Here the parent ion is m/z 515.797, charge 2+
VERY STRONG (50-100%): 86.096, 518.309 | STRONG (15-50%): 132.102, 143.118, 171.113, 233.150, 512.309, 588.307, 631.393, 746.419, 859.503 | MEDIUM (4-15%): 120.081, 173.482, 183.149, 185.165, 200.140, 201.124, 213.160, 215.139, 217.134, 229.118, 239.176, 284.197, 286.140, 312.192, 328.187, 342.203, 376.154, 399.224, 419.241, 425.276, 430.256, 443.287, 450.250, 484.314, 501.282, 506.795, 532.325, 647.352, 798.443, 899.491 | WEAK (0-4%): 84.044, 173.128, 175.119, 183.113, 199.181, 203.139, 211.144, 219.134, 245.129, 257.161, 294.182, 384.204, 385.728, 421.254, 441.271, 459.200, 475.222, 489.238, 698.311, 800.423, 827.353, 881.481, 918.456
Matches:
- VLDIM(ox)PLTL [99%]
Mods: oxidation on M5
Molecular formula: C47H83N9O14S
Calculated monoisotopic mass: 1029.5780 Da
Explained intensity: 38%
Source protein: ATP-dependent RNA helicase DDX24 (DDX24, Q9GZR7)
Location: 609-617
Species: Homo sapiens
Observed mass: 1029.579 Da
Order taken from the database: V1-L2, P6-L7
Interpreted peaks: 86.096 = immonium L/I | 132.102 = y1 | 185.165 = a2 | 213.160 = b2 | 215.139 = y2-H2O | 233.150 = y2 | 294.182 = internal PLT-H2O | 312.192 = internal PLT | 328.187 = b3 | 342.203 = internal LDI | 376.154 = internal DIM(ox) | 425.276 = y4-H2O | 441.271 = b4 | 443.287 = y4 | 489.238 = internal LDIM(ox) | 506.795 = precursor-H2O++ | 588.307 = b5 | 798.443 = b7 | 800.423 = y7-H2O | 881.481 = b8-H2O | 899.491 = b8
Probably mixed in: GLLDLPFRV, 2+, precursor 515.31. Ions: 171.113 = b2 | 284.197 = b3 | 399.224 = b4 | 421.254 = y3 | 512.309 = b5 | 518.309 = y4 | 631.393 = y5 | 746.419 = y6 | 859.503 = y7

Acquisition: Sampled organism(s): Homo sapiens. Prep note: protease digestion skipped. How were the spectra acquired? On Orbitrap Fusion, using HCD.